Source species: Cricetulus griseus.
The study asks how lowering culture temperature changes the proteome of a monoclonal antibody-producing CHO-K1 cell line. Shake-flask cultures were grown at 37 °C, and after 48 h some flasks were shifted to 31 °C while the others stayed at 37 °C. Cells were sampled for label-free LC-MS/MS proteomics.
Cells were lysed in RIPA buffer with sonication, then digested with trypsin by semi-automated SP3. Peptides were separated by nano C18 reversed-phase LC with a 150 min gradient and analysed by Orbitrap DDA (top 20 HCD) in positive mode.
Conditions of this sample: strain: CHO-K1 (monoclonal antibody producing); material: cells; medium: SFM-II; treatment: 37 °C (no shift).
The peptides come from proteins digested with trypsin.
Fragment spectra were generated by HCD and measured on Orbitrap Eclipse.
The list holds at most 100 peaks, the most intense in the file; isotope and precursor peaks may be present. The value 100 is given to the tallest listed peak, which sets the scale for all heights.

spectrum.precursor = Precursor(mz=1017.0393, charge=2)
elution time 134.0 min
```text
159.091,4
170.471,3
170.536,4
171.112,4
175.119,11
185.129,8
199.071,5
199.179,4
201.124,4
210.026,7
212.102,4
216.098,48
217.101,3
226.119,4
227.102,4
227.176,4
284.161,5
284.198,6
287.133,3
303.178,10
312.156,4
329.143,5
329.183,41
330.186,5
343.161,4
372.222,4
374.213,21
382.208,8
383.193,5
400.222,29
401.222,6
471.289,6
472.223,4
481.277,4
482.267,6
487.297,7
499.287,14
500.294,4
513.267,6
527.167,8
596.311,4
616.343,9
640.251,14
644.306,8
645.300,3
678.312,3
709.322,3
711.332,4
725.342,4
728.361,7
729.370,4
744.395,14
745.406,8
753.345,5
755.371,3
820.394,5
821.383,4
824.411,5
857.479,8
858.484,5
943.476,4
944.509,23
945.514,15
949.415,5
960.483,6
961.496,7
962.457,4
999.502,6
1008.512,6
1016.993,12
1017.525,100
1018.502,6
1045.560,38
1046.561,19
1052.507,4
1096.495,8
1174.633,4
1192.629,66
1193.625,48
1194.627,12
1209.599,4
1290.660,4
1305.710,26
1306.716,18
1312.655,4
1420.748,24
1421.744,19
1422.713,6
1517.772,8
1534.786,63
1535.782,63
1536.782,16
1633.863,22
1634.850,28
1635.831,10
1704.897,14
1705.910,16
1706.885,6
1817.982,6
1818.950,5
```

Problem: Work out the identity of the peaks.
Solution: 175.12 [y_1 +R], 303.18 [y_3 +GA], 374.21 [y_4 +A], 487.30 [y_5 +I], 616.34 [y_6 +E], 744.40 [y_7 +Q], 857.48 [y_8 +L], 944.51 [y_9 +S], 1045.56 [y_10 +T], 1192.63 [y_11 +F], 1305.71 [y_12 +I], 1420.75 [y_13 +D], 1534.79 [y_14 +N], 1633.86 [y_15 +V], 1704.90 [y_16 +A], 1817.98 [y_17 +L], 216.10 [b_2 +SQ], 329.18 [b_3 +L], 400.22 [b_4 +A], 499.29 [b_5 +V], 728.36 [b_7 +ND], 1174.63 [y_11-H2O], 1517.77 [y_14-NH3], 199.07 [b_2-NH3], 312.16 [b_3-NH3], 382.21 [b_4-H2O], 383.19 [b_4-NH3], 481.28 [b_5-H2O], 482.27 [b_5-NH3], 596.31 [b_6-NH3], 711.33 [b_7-NH3], 824.41 [b_8-NH3], 372.22 [a_4], 471.29 [a_5], 1008.51 [precursor-NH3²⁺], 171.11 [internal AV], 185.13 [internal LA], 201.12 [internal SL], 284.20 [internal LAV], 329.14 [internal VND], 343.16 [internal NDI], 217.10 [b_2 M+1], 330.19 [b_3 M+1], 401.22 [b_4 M+1], 500.29 [b_5 M+1], 729.37 [b_7 M+1], 858.48 [y_8 M+1], 945.51 [y_9 M+1], 1046.56 [y_10 M+1], 1193.63 [y_11 M+1], 1194.63 [y_11 M+2], 1306.72 [y_12 M+1], 1421.74 [y_13 M+1], 1535.78 [y_14 M+1], 1536.78 [y_14 M+2], 1705.91 [y_16 M+1]

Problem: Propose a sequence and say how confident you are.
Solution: SQLAVNDIFTSLQEIAGAR, probability 99%

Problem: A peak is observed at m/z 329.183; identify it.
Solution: m/z 329.183: b_3, the first 3 residues (SQL), charge 1+.

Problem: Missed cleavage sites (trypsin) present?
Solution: No missed cleavages.